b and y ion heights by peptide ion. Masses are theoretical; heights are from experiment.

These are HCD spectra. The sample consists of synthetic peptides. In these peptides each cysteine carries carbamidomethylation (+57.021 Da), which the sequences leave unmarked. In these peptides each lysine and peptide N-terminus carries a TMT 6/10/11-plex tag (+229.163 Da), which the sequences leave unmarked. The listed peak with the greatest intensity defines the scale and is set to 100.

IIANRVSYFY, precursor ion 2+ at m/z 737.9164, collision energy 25
182.081 8.0% "y1+"
329.150 36.0% "y2+"
343.254 74.0% "b1+"
399.263 23.0% "b5++"
448.798 12.0% "b6++"
456.338 26.0% "b2+"
492.213 2.0% "y3+"
492.314 13.0% "b7++"
573.845 37.0% "b8++"
641.418 4.0% "b4+"
647.379 100.0% "b9++"
797.519 2.0% "b5+"
983.620 3.0% "b7+"
1019.495 11.0% "y8+"
1132.579 25.0% "y9+"
1146.683 5.0% "b8+"

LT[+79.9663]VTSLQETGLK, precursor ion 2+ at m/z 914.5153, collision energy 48
343.254 88.0% "b1+"
376.276 100.0% "y1+"
489.360 16.0% "y2+"
546.381 24.0% "y3+"
647.429 27.0% "y4+"
776.472 10.0% "y5+"
904.530 4.0% "y6+"

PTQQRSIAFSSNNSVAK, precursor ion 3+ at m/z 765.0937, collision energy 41
376.276 76.0% "y1+"
420.748 14.0% "b5++"
428.271 12.0% "b2+"
447.313 100.0% "y2+"
464.264 13.0% "b6++"
520.806 9.0% "b7++"
546.381 31.0% "y3+"
556.329 30.0% "b3+"
629.859 10.0% "b9++"
633.413 31.0% "y4+"
673.375 9.0% "b10++"
684.388 16.0% "b4+"
716.891 6.0% "b11++"
747.456 12.0% "y5+"
773.912 23.0% "b12++"
830.934 26.0% "b13++"
861.499 10.0% "y6+"
874.450 12.0% "b14++"
948.531 6.0% "y7+"
1035.563 6.0% "y8+"
1111.642 5.0% "b8+"

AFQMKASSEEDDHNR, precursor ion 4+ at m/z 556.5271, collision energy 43
175.119 53.0% "y1+"
213.614 29.0% "y3++"
271.128 14.0% "y4++"
289.162 41.0% "y2+"
301.207 51.0% "b1+"
328.641 6.0% "y5++"
393.162 2.0% "y6++"
426.221 100.0% "y3+"
448.276 59.0% "b2+"
532.820 78.0% "b5++"
541.248 33.0% "y4+"
568.339 27.0% "b6++"
576.334 78.0% "b3+"
611.855 19.0% "b7++"
655.371 9.0% "b8++"
656.275 23.0% "y5+"
707.375 10.0% "b4+"
719.892 7.0% "b9++"
758.863 1.0% "y11++"
784.413 2.0% "b10++"
785.317 13.0% "y6+"
824.383 2.0% "y12++"
841.927 3.0% "b11++"
899.440 2.0% "b12++"
914.360 5.0% "y7+"
1001.392 5.0% "y8+"
1088.424 4.0% "y9+"
1159.461 3.0% "y10+"

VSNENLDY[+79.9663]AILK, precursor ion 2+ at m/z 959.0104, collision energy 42
329.239 64.0% "b1+"
376.276 100.0% "y1+"
416.271 29.0% "b2+"
489.360 53.0% "y2+"
530.314 24.0% "b3+"
602.444 20.0% "y3+"
659.356 26.0% "b4+"
673.481 12.0% "y4+"
773.399 30.0% "b5+"
886.483 10.0% "b6+"
916.511 7.0% "y5+"
1001.510 31.0% "b7+"
1031.538 4.0% "y6+"
1144.622 1.0% "y7+"
1244.540 6.0% "b8+"
1315.577 5.0% "b9+"

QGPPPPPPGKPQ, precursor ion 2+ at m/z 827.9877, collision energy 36
147.076 5.0% "y1+"
244.129 12.0% "y2+"
358.229 73.0% "b1+"
415.250 87.0% "b2+"
426.761 14.0% "y6++"
475.287 20.0% "y7++"
512.303 62.0% "b3+"
523.813 26.0% "y8++"
572.340 14.0% "y9++"
601.387 5.0% "y3+"
620.866 10.0% "y10++"
658.409 4.0% "y4+"
706.427 100.0% "b10++"
755.461 28.0% "y5+"
852.514 59.0% "y6+"
949.567 74.0% "y7+"
1046.620 55.0% "y8+"
1054.588 6.0% "b9+"
1143.672 25.0% "y9+"
1240.725 10.0% "y10+"
1297.747 11.0% "y11+"

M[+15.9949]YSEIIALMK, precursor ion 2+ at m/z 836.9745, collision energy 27
376.276 100.0% "y1+"
377.206 60.0% "b1+"
507.316 81.0% "y2+"
540.269 34.0% "b2+"
620.400 64.0% "y3+"
627.301 25.0% "b3+"
691.437 83.0% "y4+"
756.344 51.0% "b4+"
869.428 53.0% "b5+"
917.606 39.0% "y6+"
982.512 63.0% "b6+"
1046.648 22.0% "y7+"
1053.549 55.0% "b7+"
1133.680 30.0% "y8+"
1166.633 39.0% "b8+"
1296.744 30.0% "y9+"

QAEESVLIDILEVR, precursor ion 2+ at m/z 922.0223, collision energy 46
175.119 97.0% "y1+"
274.187 100.0% "y2+"
358.229 80.0% "b1+"
403.230 7.0% "y3+"
429.266 32.0% "b2+"
516.314 10.0% "y4+"
558.308 40.0% "b3+"
629.398 78.0% "y5+"
687.351 44.0% "b4+"
744.425 7.0% "y6+"
774.383 76.0% "b5+"
857.509 2.0% "y7+"
873.452 49.0% "b6+"
970.593 4.0% "y8+"
986.536 24.0% "b7+"
1069.662 3.0% "y9+"
1099.620 3.0% "b8+"
1156.694 6.0% "y10+"
1214.647 17.0% "b9+"
1285.736 3.0% "y11+"
1414.779 1.0% "y12+"

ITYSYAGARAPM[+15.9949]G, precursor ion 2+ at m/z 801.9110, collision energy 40
223.075 14.0% "y2+"
320.127 30.0% "y3+"
343.254 100.0% "b1+"
391.165 3.0% "y4+"
444.302 52.0% "b2+"
606.832 47.0% "b9++"
607.365 39.0% "b3+"
642.351 4.0% "b10++"
694.397 51.0% "b4+"
746.361 4.0% "y8+"
857.461 37.0% "b5+"
928.498 36.0% "b6+"
985.519 32.0% "b7+"
1056.556 29.0% "b8+"

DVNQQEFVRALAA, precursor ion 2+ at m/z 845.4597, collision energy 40
161.092 5.0% "y2+"
345.197 100.0% "b1+"
444.266 27.0% "b2+"
501.314 9.0% "y5+"
558.308 29.0% "b3+"
600.383 6.0% "y6+"
673.357 14.0% "b9++"
686.367 24.0% "b4+"
708.875 5.0% "b10++"
747.451 14.0% "y7+"
765.417 5.0% "b11++"
800.936 2.0% "b12++"
814.426 16.0% "b5+"
876.494 5.0% "y8+"
943.468 28.0% "b6+"
1004.552 5.0% "y9+"
1090.537 12.0% "b7+"
1132.611 4.0% "y10+"
1189.605 4.0% "b8+"
1246.654 9.0% "y11+"
1345.706 19.0% "b9+"

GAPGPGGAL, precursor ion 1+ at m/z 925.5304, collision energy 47
132.102 4.0% "y1+"
203.139 3.0% "y2+"
260.160 1.0% "y3+"
287.192 100.0% "b1+"
317.182 1.0% "y4+"
358.229 40.0% "b2+"
414.235 8.0% "y5+"
455.282 5.0% "b3+"
471.256 2.0% "y6+"
512.303 6.0% "b4+"
568.309 2.0% "y7+"
666.377 1.0% "b6+"

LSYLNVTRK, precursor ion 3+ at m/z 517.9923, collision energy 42
266.692 3.5% "y2++"
317.216 3.5% "y3++"
343.254 42.1% "b1+"
366.750 3.5% "y4++"
376.276 73.7% "y1+"
423.772 3.5% "y5++"
430.286 66.7% "b2+"
480.314 3.5% "y6++"
561.845 5.3% "y7++"
588.851 3.5% "b8++"
593.350 100.0% "b3+"
605.361 26.3% "y8++"
633.424 7.0% "y3+"
706.434 42.1% "b4+"
732.493 3.5% "y4+"
820.477 38.6% "b5+"
846.536 7.0% "y5+"
919.545 5.3% "b6+"
959.620 7.0% "y6+"
1122.683 1.8% "y7+"
1209.715 5.3% "y8+"

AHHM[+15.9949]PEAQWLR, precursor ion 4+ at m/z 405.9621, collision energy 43
175.119 52.0% "y1+"
192.447 1.0% "b3+++"
219.637 2.0% "b2++"
241.458 3.0% "b4+++"
288.166 92.0% "b3++"
288.203 36.0% "y2+"
301.207 26.0% "b1+"
361.684 46.0% "b4++"
410.210 2.0% "b5++"
438.266 100.0% "b2+"
474.282 27.0% "y3+"
474.732 4.0% "b6++"
575.325 20.0% "b3+"
602.341 2.0% "y4+"
722.361 3.0% "b4+"

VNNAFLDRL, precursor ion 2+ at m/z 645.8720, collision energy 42
132.102 6.0% "y1+"
288.203 100.0% "y2+"
329.239 35.0% "b1+"
403.230 8.0% "y3+"
443.282 25.0% "b2+"
516.314 6.0% "y4+"
557.324 59.0% "b3+"
580.325 12.0% "b8++"
628.362 85.0% "b4+"
663.382 10.0% "y5+"
734.420 9.0% "y6+"
775.430 49.0% "b5+"
848.462 9.0% "y7+"
888.514 9.0% "b6+"
962.505 21.0% "y8+"
1003.541 28.0% "b7+"